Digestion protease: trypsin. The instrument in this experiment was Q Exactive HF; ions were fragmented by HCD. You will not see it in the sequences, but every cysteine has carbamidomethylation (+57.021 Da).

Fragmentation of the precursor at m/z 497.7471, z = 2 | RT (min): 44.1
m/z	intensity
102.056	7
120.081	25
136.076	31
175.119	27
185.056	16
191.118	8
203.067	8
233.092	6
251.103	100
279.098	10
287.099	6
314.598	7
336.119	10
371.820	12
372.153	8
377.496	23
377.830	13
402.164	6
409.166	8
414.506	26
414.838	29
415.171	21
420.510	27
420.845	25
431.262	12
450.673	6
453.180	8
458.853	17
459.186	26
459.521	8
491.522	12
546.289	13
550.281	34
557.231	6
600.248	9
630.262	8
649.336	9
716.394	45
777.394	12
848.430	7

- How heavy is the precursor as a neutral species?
  993.480 Da, obtained as 2 × (m/z − 1.00728).

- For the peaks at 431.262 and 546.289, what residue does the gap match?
  The residue matching the gap of 115.027 is aspartate (D), residue mass 115.027.

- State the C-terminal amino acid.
  Lysine (K).

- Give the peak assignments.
  431.262 y4, 546.289 y5, 716.394 y7, 279.098 b2, 336.119 b3, 251.103 a2, 287.099 DGN internal, 136.076 immonium Y

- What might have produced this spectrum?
  DYGLDGNLK [0.99]